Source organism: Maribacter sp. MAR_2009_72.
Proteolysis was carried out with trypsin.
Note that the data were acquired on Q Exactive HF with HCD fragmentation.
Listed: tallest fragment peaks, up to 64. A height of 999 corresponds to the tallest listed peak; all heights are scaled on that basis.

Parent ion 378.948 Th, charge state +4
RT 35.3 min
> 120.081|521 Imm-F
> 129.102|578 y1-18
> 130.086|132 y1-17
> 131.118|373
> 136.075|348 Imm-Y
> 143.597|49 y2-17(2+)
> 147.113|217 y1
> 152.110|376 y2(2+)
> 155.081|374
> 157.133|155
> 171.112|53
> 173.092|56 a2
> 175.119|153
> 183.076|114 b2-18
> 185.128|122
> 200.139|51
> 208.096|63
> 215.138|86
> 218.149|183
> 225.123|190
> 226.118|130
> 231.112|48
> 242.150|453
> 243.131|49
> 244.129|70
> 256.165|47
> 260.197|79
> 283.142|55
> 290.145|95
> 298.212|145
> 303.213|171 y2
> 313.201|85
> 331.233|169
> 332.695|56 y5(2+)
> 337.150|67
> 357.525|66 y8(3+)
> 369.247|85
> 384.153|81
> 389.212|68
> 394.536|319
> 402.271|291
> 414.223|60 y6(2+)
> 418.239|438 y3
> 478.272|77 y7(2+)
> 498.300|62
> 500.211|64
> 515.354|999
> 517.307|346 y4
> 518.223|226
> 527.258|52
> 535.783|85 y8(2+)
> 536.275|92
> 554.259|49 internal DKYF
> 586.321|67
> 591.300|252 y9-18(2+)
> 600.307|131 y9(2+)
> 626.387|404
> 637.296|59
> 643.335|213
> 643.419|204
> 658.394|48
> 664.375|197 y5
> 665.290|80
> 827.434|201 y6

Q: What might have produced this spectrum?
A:
1. EALEDKYFVDRK - 99%

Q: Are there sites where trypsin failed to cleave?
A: 2, namely after K6 and R11.